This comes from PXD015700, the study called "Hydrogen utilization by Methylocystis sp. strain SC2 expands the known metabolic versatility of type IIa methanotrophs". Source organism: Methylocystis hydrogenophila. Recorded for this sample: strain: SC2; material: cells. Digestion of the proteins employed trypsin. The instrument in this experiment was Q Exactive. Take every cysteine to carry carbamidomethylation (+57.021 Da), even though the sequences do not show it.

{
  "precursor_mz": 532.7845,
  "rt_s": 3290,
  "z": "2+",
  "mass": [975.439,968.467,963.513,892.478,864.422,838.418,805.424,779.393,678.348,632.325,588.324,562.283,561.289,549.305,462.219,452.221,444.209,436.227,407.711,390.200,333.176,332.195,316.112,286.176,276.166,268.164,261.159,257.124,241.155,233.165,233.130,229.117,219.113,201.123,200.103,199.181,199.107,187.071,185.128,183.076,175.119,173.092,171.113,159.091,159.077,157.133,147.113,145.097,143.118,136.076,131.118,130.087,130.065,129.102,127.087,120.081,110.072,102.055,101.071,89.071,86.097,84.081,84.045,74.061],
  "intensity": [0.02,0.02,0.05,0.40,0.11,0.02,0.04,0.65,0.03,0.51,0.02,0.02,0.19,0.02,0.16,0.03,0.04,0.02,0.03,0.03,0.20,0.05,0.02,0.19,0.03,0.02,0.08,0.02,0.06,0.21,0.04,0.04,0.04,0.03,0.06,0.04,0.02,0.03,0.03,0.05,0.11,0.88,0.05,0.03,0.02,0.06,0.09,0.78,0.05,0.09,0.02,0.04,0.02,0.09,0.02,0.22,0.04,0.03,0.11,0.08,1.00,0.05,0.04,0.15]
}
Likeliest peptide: TALFAVEGEK (confidence 99%)
PTMs: none
Chemical formula: C48H77N11O16
Calculated mass: 1063.5550 Da
Backbone bonds with an ion: 8 of 9
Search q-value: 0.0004
Explained peaks:
ion	m/z
a1	74.061
imm E-H2O	84.045
imm K-NH3	84.081
imm L/I	86.097
imm E	102.055
imm F	120.081
y1-H2O	129.102
y1-NH3	130.087
int AV-CO	143.118
a2	145.097
y1	147.113
int AL-CO	157.133
int EG-CO	159.077
int AV	171.113
b2	173.092
int AL	185.128
int EG	187.071
int VE-CO	201.123
int FA	219.113
int VE	229.117
int LF-CO	233.165
int LF	261.159
b3-H2O	268.164
b3	286.176
int EGE	316.112
int ALF	332.195
y3	333.176
y7^2	390.200
y4-H2O	444.209
y4	462.219
y5	561.289
y6	632.325
y7	779.393
y8	892.478
y9	963.513